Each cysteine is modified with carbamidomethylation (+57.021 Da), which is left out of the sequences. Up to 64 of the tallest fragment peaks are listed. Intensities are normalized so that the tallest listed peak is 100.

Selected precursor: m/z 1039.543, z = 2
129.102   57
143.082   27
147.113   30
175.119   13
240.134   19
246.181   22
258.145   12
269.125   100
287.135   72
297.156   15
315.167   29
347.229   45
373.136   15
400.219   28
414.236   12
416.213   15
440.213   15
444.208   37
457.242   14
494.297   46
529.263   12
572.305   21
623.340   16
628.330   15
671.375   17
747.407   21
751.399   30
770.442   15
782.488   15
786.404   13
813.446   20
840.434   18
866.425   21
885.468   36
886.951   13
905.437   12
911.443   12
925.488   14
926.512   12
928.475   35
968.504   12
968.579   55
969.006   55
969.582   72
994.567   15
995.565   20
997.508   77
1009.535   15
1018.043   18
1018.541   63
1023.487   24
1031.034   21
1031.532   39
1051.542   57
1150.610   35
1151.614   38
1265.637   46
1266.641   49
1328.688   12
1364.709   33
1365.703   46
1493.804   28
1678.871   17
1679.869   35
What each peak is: {"147.113": "y1 +K", "246.181": "y2 +V", "347.229": "y3 +T", "494.297": "y4 +F", "623.340": "y5 +E", "751.399": "y6 +Q", "866.425": "y7 +D", "1051.542": "y9 +GK", "1150.610": "y10 +V", "1265.637": "y11 +D", "1364.709": "y12 +V", "1678.871": "y15 +GEK", "968.504": "y18(2+) +SGL", "143.082": "b1 +(carb)-V", "287.135": "b3 +SG", "400.219": "b4 +L", "457.242": "b5 +G", "813.446": "b8 +EKV", "928.475": "b9 +D", "129.102": "y1-18", "269.125": "b3-18", "911.443": "b9-17", "1009.535": "b10-18", "1031.034": "parent-17(2+)", "240.134": "internal EK-18", "258.145": "internal EK", "297.156": "internal GEK-18", "315.167": "internal GEK", "373.136": "internal DQE", "414.236": "internal GEKV", "1031.532": "parent-17(2+)+i", "1151.614": "y10+i", "1266.641": "y11+i", "1365.703": "y12+i"}
Interpretation: (carb)-VSGLGEKVDVGKDQEFTVK, 0.99
Mods: carbamylation on the N-terminus
Chemical formula: C90H148N24O32
Cleavages seen: 15 of 18
Protein: Filamin-A (FLNA, P21333)
Location: 976-994
Organism: Homo sapiens
Observed mass: 2077.071 Da
Order taken from the database: S2-G3, E6-K7, G11-K12

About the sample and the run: This sample is of Homo sapiens origin. Sample conditions: clinical group: histologically normal; time: adult; material: natural killer cells; extract: basic reversed-phase peptide fractionation; method: basic reversed-phase fractionation, LTQ Orbitrap Elite; fraction: 26. Peptides were generated by digestion with trypsin. Acquired with HCD fragmentation.